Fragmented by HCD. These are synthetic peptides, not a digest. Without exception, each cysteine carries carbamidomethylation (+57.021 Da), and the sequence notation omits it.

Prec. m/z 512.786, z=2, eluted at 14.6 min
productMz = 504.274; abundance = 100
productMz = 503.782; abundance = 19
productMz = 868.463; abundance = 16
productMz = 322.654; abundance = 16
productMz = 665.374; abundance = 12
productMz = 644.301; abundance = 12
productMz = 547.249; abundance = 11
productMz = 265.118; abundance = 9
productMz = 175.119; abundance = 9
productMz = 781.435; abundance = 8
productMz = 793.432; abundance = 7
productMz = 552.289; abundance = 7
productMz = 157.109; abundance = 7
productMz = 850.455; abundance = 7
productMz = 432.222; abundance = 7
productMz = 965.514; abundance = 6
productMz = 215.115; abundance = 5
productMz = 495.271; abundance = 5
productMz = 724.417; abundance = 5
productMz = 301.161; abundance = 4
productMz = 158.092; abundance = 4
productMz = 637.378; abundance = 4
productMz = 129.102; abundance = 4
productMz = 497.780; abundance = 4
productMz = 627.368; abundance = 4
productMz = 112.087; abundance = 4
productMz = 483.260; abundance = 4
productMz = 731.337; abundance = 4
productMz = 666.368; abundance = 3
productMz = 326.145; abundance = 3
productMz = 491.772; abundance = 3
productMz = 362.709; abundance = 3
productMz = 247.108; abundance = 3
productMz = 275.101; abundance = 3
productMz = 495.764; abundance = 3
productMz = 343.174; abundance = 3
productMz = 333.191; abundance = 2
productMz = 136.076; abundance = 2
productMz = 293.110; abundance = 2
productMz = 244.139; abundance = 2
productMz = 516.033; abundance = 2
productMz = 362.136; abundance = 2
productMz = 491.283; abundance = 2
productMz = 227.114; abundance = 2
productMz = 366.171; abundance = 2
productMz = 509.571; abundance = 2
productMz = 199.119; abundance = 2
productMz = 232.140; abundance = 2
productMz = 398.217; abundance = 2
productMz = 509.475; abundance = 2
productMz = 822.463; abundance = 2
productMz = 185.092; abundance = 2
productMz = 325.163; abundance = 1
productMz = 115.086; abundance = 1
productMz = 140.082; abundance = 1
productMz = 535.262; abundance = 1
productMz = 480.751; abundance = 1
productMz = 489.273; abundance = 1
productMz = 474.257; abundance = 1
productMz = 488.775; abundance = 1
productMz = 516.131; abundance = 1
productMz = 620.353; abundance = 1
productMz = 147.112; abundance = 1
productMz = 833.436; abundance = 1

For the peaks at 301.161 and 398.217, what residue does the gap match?
The separation is 97.056, consistent with proline (P) at residue mass 97.053.

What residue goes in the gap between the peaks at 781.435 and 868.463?
The interval measures 87.028 and matches serine (S), residue mass 87.032.

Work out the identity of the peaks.
112.087 [R-NH3 immonium], 157.109 [y1-H2O], 158.092 [y1-NH3], 175.119 [y1], 215.115 [y2-NH3], 227.114 [b2-NH3], 232.140 [y2], 244.139 [b2], 301.161 [b3], 333.191 [b7 2+], 343.174 [y3-NH3], 362.709 [y7 2+], 398.217 [b4], 495.271 [b5], 503.782 [prec-H2O 2+], 504.274 [prec-NH3 2+], 535.262 [b6-NH3], 552.289 [b6], 637.378 [a7], 665.374 [b7], 724.417 [y7], 781.435 [y8], 793.432 [b8], 822.463 [a9], 833.436 [b9-NH3], 850.455 [b9], 868.463 [y9]

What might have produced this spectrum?
RSGPPGLQGR (99%)

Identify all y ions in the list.
y1, y2, y7, y8 and y9.

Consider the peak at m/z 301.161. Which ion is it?
At m/z 301.161: b3, corresponding to the first 3 residues (RSG), charge 1+.

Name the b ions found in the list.
b2, b3, b4, b5, b6, b7, b8 and b9.

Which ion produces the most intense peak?
Identity of m/z 504.274: prec-NH3 2+ - the whole peptide after loss of ammonia.